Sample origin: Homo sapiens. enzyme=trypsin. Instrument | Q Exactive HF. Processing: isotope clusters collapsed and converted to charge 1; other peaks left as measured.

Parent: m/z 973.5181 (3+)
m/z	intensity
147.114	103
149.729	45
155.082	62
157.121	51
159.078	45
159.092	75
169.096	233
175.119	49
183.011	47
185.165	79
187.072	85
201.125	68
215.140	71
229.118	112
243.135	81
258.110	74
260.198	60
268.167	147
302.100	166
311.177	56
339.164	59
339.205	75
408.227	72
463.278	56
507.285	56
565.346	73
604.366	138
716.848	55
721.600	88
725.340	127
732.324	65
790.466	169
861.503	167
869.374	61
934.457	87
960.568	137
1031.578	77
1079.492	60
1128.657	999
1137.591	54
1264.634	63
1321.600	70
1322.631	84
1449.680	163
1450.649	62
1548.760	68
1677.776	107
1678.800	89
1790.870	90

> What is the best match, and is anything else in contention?
GEDLTSEHPLLEQVELPAVASVSASVIK
ID confidence: 99%

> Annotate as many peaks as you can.
147.114  y1
159.078  a2
169.096  PA internal
187.072  b2
201.125  DL-CO internal
215.140  y4-NH3++
229.118  DL internal
243.135  LE internal
258.110  EQ internal
260.198  y2
268.167  PAV internal
302.100  b3
604.366  y6
725.340  b13++
790.466  y8
861.503  y9
869.374  b8
960.568  y10
1079.492  b10
1128.657  y12
1449.680  b13
1548.760  b14
1677.776  b15
1790.870  b16